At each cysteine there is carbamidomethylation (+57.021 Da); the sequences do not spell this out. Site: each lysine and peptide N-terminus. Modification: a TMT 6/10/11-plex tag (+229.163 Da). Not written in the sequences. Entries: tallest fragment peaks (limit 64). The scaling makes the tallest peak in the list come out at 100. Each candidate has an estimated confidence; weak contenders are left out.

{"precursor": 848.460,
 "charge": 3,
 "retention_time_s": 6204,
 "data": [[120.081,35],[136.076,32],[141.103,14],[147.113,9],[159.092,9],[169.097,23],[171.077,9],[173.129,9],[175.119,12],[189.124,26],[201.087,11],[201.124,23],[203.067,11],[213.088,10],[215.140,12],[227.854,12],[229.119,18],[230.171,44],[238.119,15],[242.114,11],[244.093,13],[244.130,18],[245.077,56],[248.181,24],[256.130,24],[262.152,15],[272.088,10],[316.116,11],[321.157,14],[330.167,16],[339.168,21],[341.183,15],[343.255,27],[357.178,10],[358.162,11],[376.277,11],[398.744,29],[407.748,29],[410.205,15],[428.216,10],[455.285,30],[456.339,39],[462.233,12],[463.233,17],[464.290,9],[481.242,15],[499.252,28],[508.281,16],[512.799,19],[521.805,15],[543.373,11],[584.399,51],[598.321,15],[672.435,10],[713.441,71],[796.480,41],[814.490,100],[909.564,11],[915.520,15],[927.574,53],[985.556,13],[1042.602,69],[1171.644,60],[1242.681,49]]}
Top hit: LLQETIDEALSDSLPASTAAVVA
Match probability: 90%
Not ruled out: nothing close
Chemical formula: C108[13C]4H188N25[15N]O40; Share of listed intensity explained: 52%; Bond coverage: 10 of 22; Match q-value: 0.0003; Source protein: LD15904p (pzg, Q9VP57); Location: 460-482; Taxon: Drosophila melanogaster; Measured neutral mass: 2542.358 Da; Peptide ends: one end was not made by the enzyme; Order not shown by the fragments: L10-V21, V22-A23
Annotation:
189.124: y2
230.171: whole tag
238.119: internal PAS-H2O
244.130: internal TAA
256.130: internal PAS
316.116: internal DEA
330.167: internal TID
343.255: b1
357.178: internal PAST
358.162: internal IDE
428.216: internal PASTA
456.339: b2
499.252: internal PASTAA
584.399: b3
713.441: b4
796.480: b5-H2O
814.490: b5
909.564: b6-H2O
927.574: b6
1042.602: b7
1171.644: b8
1242.681: b9

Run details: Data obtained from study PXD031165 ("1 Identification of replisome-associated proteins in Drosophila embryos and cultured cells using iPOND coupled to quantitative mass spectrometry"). The sample was taken from Drosophila melanogaster. Conditions of this sample: extract: iPOND streptavidin pull-down of EdU-labelled nascent chromatin; multiplexed conditions: EdU pulse and thymidine chase replicates. Cleaved with trypsin. How were the ions fragmented? By HCD.